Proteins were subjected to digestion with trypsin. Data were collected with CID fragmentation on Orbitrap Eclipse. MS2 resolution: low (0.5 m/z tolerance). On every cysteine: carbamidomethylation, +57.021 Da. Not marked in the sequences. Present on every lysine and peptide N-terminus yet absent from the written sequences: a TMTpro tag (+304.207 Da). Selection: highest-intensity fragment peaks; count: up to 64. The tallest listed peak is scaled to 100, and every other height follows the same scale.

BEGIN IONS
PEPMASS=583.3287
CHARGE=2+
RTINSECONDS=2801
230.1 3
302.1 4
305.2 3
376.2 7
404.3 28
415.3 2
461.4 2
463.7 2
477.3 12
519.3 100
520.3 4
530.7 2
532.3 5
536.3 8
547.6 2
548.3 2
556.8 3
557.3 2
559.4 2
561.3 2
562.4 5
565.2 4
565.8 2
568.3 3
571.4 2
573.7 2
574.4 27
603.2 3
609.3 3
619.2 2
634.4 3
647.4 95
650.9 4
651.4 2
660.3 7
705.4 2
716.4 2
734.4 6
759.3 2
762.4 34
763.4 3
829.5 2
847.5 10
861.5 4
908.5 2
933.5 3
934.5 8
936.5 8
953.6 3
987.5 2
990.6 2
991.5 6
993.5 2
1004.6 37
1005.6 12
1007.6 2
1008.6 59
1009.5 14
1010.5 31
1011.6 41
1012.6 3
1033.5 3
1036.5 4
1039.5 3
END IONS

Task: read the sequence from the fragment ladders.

The neutral mass calculated from the precursor m/z 583.3287 and charge 2+ is 1164.643 Da.

y series, C-terminal end first, starting from the mass of water plus a proton (19.018):
y 519.3: +500.3 = a gap of unknown composition
y 634.4: +115.1 = D
y 705.4: +71.0 = A
y 762.4: +57.0 = G
From the final y ion to the full peptide (MH+): 403.3 = V with the terminal +304.21

b ions: N-terminus first, starting mass one proton (1.007):
b1 404.3: +403.3 = V with the terminal +304.21
b2 461.4: +57.1 = G
b3 532.3: +70.9 = A
b4 647.4: +115.1 = D
b5 734.4: +87.0 = S
b6 847.5: +113.1 = L/I
b7 934.5: +87.0 = S
b8 991.5: +57.0 = G
Spacing between the final b ion and MH+ minus water: 156.1 = R

The matched sequence, VGADSLSGR, has a theoretical mass of 1164.642 Da. The masses do not tell L from I, so that choice is not read from the ladders.

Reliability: high
Identified fragments:
  519.3 y5+
  634.4 y6+
  705.4 y7+
  762.4 y8+
  404.3 b1+
  461.4 b2+
  532.3 b3+
  647.4 b4+
  734.4 b5+
  847.5 b6+
  934.5 b7+
  991.5 b8+
  302.1 y3-NH3+
  716.4 b5-H2O+
  829.5 b6-H2O+
  376.2 a1+
  574.4 p-H2O++
  520.3 y5+ isotope
  763.4 y8+ isotope